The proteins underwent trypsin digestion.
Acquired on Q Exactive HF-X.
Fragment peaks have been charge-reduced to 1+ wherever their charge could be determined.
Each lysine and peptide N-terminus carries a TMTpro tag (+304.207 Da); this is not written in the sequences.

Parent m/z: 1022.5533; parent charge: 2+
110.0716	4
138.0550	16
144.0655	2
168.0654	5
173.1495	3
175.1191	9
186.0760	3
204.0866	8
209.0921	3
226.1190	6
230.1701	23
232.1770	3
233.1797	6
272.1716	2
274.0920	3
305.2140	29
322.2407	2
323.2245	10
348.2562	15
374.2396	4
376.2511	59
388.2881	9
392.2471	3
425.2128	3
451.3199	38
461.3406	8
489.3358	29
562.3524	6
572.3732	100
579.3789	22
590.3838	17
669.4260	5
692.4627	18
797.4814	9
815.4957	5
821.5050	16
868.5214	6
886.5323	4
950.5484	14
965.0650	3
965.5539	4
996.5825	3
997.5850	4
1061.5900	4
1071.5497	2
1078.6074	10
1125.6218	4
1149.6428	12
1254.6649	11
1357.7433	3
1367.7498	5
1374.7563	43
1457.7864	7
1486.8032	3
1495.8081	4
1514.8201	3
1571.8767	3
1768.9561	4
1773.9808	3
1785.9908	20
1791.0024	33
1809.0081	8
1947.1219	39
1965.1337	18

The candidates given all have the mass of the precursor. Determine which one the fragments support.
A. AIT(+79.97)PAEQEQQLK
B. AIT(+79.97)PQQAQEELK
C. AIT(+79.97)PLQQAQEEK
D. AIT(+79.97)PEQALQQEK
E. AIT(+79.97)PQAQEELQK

(E)

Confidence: 0.99
Fragment annotation:
- 226.1190: internal PQ
- 305.2140: tag ion
- 348.2562: a1
- 376.2511: b1
- 425.2128: internal PQAQ
- 451.3199: y1
- 461.3406: a2
- 489.3358: b2
- 562.3524: y2-NH3
- 572.3732: b3-H3PO4
- 579.3789: y2
- 669.4260: b4-H3PO4
- 692.4627: y3
- 797.4814: b5-H3PO4
- 821.5050: y4
- 868.5214: b6-H3PO4
- 950.5484: y5
- 996.5825: b7-H3PO4
- 1061.5900: y6-NH3
- 1078.6074: y6
- 1125.6218: b8-H3PO4
- 1149.6428: y7
- 1254.6649: b9-H3PO4
- 1367.7498: b10-H3PO4
- 1374.7563: y9
- 1457.7864: y10-H3PO4
- 1495.8081: b11-H3PO4